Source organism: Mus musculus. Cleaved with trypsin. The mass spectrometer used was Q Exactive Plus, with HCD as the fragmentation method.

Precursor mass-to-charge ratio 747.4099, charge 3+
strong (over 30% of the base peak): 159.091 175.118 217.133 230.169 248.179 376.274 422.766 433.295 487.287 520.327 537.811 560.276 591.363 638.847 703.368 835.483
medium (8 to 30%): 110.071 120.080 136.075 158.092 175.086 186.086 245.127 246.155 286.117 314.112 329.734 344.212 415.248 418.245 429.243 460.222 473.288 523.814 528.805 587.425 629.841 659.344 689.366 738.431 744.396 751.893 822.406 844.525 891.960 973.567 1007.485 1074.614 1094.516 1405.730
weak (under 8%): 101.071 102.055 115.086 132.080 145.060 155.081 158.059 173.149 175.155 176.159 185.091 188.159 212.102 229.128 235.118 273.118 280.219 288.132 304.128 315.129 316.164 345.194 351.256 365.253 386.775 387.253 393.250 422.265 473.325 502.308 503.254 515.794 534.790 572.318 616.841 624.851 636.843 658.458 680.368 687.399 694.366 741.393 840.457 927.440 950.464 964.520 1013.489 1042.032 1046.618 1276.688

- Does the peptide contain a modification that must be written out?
  Yes. What should be reported: a TMT 6/10/11-plex tag on the N-terminus, a TMT 6/10/11-plex tag on K1, oxidation on W7 and a TMT 6/10/11-plex tag on K14.

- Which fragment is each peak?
  376.274: y1, 433.295: y2, 520.327: y3, 591.363: y4, 738.431: y5, 835.483: y6, 418.245: y6²⁺, 964.520: y7, 587.425: b1, 658.458: b2, 329.734: b2²⁺, 365.253: b3²⁺, 844.525: b4, 422.766: b4²⁺, 973.567: b5, 487.287: b5²⁺, 1074.614: b6, 537.811: b6²⁺, 1276.688: b7, 638.847: b7²⁺, 1405.730: b8, 703.368: b8²⁺, 751.893: b9²⁺, 528.805: b6-H2O²⁺, 629.841: b7-H2O²⁺, 694.366: b8-H2O²⁺, 1046.618: a6, 145.060: internal-SG, 217.133: internal-PF-CO, 245.127: internal-PF, 286.117: internal-TW[+15.9949]-H2O, 304.128: internal-TW[+15.9949], 316.164: internal-PFA, 102.055: immonium E, 120.080: immonium F, 159.091: immonium W, 230.169: intact tag

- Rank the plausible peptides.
  [+229.1629]-K[+229.1629]AADETW[+15.9949]EPFASGK[+229.1629]
Confidence in the match: highly likely, 90%

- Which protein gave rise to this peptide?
  Transthyretin (TTR, O46375, Bos taurus), residues 55 to 68.

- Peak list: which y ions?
  y1, y2, y3, y4, y5, y6 and y7.

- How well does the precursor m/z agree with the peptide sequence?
  The deviation from the calculated m/z of 747.4104 is -0.7 ppm.